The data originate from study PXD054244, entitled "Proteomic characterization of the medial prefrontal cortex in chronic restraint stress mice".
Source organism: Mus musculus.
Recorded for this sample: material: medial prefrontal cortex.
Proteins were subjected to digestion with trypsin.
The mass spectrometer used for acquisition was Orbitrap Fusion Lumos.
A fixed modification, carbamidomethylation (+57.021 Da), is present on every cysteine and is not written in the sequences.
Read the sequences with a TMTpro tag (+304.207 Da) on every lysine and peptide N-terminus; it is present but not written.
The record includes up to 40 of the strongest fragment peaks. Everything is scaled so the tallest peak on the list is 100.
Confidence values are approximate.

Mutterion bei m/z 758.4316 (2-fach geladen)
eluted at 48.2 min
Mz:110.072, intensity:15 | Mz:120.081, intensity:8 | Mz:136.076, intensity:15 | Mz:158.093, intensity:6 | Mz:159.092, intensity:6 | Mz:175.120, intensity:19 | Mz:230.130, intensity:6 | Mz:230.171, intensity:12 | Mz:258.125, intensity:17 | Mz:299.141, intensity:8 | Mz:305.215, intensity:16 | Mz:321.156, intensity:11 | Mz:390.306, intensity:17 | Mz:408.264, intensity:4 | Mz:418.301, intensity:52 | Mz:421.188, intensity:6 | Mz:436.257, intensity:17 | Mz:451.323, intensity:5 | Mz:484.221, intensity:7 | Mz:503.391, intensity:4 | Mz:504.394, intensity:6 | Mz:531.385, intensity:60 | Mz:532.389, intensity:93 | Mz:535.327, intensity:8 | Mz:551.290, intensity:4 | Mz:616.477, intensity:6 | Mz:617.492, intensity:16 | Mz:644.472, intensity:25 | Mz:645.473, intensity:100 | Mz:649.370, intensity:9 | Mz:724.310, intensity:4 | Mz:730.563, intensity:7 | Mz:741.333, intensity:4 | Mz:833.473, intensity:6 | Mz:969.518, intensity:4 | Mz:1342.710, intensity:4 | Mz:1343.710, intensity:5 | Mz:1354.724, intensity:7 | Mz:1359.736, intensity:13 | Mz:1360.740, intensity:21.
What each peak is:
| m/z | ion |
|---|---|
| 175.120 | y1+ +R |
| 969.518 | y8+ |
| 418.301 | b1+ +L |
| 833.473 | b5+ |
| 158.093 | y1-NH3+ |
| 390.306 | a1+ |
| 120.081 | imm F |
| 305.215 | intact tag |
Proposed sequence: LETGQFLTFR (prob. 90%)
Modifications: only the fixed ones
Theoretical neutral mass: 1514.8418 Da
Precursor error: +4.5 ppm
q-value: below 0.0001
Source protein: Ubiquitin-like modifier-activating enzyme 6 (Uba6, Q8C7R4)
Residues: 239-248
Neutral mass: 1514.849 Da
Stretches of unproven order: T3-Q5, F6-F9